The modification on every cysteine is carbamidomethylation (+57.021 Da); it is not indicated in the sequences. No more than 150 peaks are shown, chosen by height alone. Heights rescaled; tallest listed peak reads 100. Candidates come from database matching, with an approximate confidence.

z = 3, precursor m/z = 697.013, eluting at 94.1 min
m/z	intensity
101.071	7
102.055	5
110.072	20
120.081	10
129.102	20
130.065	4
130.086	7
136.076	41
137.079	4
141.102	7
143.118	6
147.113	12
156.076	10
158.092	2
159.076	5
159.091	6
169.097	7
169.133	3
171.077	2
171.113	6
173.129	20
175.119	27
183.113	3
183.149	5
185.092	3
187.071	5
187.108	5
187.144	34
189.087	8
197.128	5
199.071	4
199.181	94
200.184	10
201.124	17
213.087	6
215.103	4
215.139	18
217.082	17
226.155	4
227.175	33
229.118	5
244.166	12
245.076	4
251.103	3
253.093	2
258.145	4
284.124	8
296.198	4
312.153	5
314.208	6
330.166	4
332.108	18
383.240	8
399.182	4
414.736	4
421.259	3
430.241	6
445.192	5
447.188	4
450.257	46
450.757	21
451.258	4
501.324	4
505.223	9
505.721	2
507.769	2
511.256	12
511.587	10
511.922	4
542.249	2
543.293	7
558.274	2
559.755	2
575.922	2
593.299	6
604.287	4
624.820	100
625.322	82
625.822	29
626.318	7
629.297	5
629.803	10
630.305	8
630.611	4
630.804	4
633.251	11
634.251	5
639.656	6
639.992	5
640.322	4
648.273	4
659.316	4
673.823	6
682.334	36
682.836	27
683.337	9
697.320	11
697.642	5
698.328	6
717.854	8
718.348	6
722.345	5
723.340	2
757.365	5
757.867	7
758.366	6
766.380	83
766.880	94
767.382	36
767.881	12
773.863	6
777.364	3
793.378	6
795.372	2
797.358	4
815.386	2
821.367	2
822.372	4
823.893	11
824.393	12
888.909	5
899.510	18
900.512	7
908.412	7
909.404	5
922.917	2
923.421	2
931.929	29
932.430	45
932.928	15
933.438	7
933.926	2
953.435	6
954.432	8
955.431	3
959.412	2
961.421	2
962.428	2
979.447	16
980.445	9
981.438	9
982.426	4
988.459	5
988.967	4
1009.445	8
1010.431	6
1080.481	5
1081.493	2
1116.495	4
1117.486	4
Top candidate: LLSEDPAN(+0.98)YADAPTEGIRR
Probability correct: 99%
Mods: deamidation on N8
Theoretical neutral mass: 2088.0124 Da
Bonds covered: 14 of 18
Protein's organism: Homo sapiens
Peak annotations: 175.119 is y1; 501.324 is y4; 414.736 is y7^2; 899.510 is y8; 450.257 is y8^2; 507.769 is y9^2; 543.293 is y10^2; 624.820 is y11^2; 682.334 is y12^2; 717.854 is y13^2; 766.380 is y14^2; 823.893 is y15^2; 931.929 is y17^2; 659.316 is y18^3; 227.175 is b2; 314.208 is b3; 558.274 is b5; 158.092 is y1-NH3; 673.823 is y12-NH3^2; 757.365 is y14-H2O^2; 757.867 is y14-NH3^2; 815.386 is y15-NH3^2; 922.917 is y17-H2O^2; 296.198 is b3-H2O; 199.181 is a2; 141.102 is PA-CO internal; 143.118 is GI-CO internal; 159.076 is AN(+0.98)-CO internal; 169.097 is PA internal; 171.113 is GI internal; 173.129 is LS-CO internal; 183.113 is LS-H2O internal; 185.092 is DP-CO internal; 187.071 is AN(+0.98) internal; 189.087 is SE-CO internal; 199.071 is SE-H2O internal; 201.124 is LS internal; 213.087 is DP internal; 217.082 is SE internal; 245.076 is ED internal; 284.124 is DPA internal; 312.153 is LSE-H2O internal; 330.166 is LSE internal; 332.108 is SED internal; 445.192 is LSED internal; 447.188 is PAN(+0.98)Y internal; 633.251 is PAN(+0.98)YAD internal; 102.055 is Imm-E; 136.076 is Imm-Y; 137.079 is Imm-Y isotope; 200.184 is a2 isotope; 450.757 is y8^2 isotope; 451.258 is y8^2 2nd isotope; 625.322 is y11^2 isotope; 625.822 is y11^2 2nd isotope; 626.318 is y11^2 3rd isotope; 634.251 is PAN(+0.98)YAD internal isotope; 682.836 is y12^2 isotope; 683.337 is y12^2 2nd isotope; 758.366 is y14-NH3^2 isotope; 766.880 is y14^2 isotope; 767.382 is y14^2 2nd isotope; 767.881 is y14^2 3rd isotope; 824.393 is y15^2 isotope; 900.512 is y8 isotope; 923.421 is y17-H2O^2 isotope; 932.430 is y17^2 isotope; 932.928 is y17^2 2nd isotope

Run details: The specimen is from Homo sapiens. Sample details: method: Q Exactive, LC-MS/MS. Enzymatic digestion was performed using trypsin. These are HCD spectra.